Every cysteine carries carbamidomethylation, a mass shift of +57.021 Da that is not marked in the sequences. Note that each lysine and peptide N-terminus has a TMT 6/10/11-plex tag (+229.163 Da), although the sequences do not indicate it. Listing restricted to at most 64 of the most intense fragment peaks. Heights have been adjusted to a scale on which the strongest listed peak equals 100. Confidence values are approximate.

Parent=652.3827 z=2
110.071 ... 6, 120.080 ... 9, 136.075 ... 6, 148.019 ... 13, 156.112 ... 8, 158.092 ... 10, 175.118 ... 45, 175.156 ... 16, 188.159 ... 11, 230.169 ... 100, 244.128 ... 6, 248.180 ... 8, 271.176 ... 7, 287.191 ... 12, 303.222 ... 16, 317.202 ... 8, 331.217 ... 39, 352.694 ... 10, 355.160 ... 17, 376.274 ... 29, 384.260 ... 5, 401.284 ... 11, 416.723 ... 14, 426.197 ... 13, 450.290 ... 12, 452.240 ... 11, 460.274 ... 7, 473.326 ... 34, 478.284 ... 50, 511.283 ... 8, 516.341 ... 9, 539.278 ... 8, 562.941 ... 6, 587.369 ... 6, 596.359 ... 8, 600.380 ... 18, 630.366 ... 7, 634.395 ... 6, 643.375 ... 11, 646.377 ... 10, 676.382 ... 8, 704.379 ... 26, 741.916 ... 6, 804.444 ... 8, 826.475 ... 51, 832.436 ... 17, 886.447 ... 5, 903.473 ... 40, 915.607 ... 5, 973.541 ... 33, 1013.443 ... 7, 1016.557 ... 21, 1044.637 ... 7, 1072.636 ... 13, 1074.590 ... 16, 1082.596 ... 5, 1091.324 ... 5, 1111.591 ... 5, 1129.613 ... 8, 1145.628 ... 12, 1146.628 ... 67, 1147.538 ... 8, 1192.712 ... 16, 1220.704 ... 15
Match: TFPEQALLR (99%)
Modifications: only the fixed ones
Elemental formula: C57[13C]4H99N14[15N]O16
Precursor error: +0.7 ppm
Cleavages seen: 7 of 8
Measured neutral mass: 1302.751 Da
Order not shown by the fragments: P3-E4
Assigned peaks:
120.08 → immonium F
158.09 → y1-NH3
175.12 → y1
230.17 → whole tag
271.18 → y2-NH3
303.22 → a1
331.22 → b1
355.16 → int(PEQ)
384.26 → y3-NH3
401.28 → y3
426.20 → int(PEQA)
450.29 → a2
460.27 → b2-H2O
478.28 → b2
539.28 → int(PEQAL)
600.38 → y5
643.38 → precursor-H2O++
676.38 → a4
704.38 → b4
804.44 → a5
826.48 → y7
832.44 → b5
886.45 → b6-NH3
903.47 → b6
973.54 → y8
1016.56 → b7

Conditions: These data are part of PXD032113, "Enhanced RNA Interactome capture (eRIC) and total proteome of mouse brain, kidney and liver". Sampled organism(s): Mus musculus. The sample: strain: C57BL/6J; genotype: wild type. The peptides come from proteins digested with trypsin. Acquired on Orbitrap Fusion Lumos.